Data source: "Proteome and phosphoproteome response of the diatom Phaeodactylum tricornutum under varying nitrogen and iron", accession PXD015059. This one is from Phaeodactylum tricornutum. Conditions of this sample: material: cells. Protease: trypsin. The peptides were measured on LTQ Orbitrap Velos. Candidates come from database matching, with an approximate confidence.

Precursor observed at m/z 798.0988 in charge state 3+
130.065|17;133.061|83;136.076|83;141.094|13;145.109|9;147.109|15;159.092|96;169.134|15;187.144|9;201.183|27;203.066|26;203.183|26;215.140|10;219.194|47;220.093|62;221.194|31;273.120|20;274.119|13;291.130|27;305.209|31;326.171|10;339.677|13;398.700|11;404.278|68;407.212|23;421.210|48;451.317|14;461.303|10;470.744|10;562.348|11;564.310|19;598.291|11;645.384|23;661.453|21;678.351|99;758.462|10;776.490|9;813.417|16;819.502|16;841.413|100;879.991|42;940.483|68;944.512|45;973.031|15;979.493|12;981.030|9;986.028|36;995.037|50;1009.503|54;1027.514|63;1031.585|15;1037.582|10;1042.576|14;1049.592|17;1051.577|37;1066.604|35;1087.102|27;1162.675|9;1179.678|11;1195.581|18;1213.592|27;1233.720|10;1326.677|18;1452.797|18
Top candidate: [iTRAQ8plex]-VC[Carbamidomethyl]NYVSWIK[iTRAQ8plex]Q[Deamidated]TIASN
Estimated confidence: 99%
Runners-up: none in contention
Modified residues: an iTRAQ 8-plex tag on the N-terminus, carbamidomethylation on C2, an iTRAQ 8-plex tag on K9 and deamidation on Q10; Elemental formula: C93[13C]14H170N26[15N]2O31S; Intensity explained: 73%; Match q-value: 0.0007; Protein match: Serine protease 1 (PRSS1, P00760); Protein positions: 232-246; Residues the ladder does not order: none
Assigned peaks: y1 = 133.061; Imm-Y = 136.076; Imm-W = 159.092; internal TI-CO = 187.144; y2-NH3 = 203.066; internal TI = 215.140; y2 = 220.093; y3-H2O = 273.120; internal SW = 274.119; y3 = 291.130; cleaved tag = 305.209; b1 = 404.278; internal K[iTRAQ8plex]Q[Deamidated] = 562.348; b2 = 564.310; b3 = 678.351; a4 = 813.417; internal SWIK[iTRAQ8plex] = 819.502; b4 = 841.413; b9²⁺ = 879.991; b5 = 940.483; b10²⁺ = 944.512; b11-H2O²⁺ = 986.028; b11²⁺ = 995.037; b6-H2O = 1009.503; b6 = 1027.514; b12-H2O²⁺ = 1042.576; b12²⁺ = 1051.577; y7 = 1066.604; b13²⁺ = 1087.102; y8 = 1179.678; b7-H2O = 1195.581; b7 = 1213.592; b8 = 1326.677; y10 = 1452.797